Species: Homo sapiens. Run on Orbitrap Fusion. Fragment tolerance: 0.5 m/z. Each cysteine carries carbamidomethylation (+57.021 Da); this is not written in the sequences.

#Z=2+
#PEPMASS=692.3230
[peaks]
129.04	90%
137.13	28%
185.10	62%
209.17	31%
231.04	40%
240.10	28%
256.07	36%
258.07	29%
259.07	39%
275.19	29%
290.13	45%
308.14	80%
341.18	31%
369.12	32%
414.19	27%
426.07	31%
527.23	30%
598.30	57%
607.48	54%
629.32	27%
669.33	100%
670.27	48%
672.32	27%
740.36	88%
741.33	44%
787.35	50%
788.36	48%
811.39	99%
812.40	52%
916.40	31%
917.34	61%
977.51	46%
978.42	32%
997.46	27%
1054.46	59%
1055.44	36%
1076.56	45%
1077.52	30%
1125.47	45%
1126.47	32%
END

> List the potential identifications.
EEAGGEAAAAAAAER(+10) - 99%

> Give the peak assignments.
mz,ion
185.10,y1
231.04,a2
259.07,b2
369.12,b4-H2O
426.07,b5-H2O
527.23,y5
598.30,y6
669.33,y7
670.27,y7 M+1
740.36,y8
741.33,y8 M+1
811.39,y9
812.40,y9 M+1
997.46,y11
1054.46,y12
1055.44,y12 M+1
1125.47,y13
1126.47,y13 M+1

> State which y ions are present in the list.
y1, y5, y6, y7, y8, y9, y11, y12 and y13.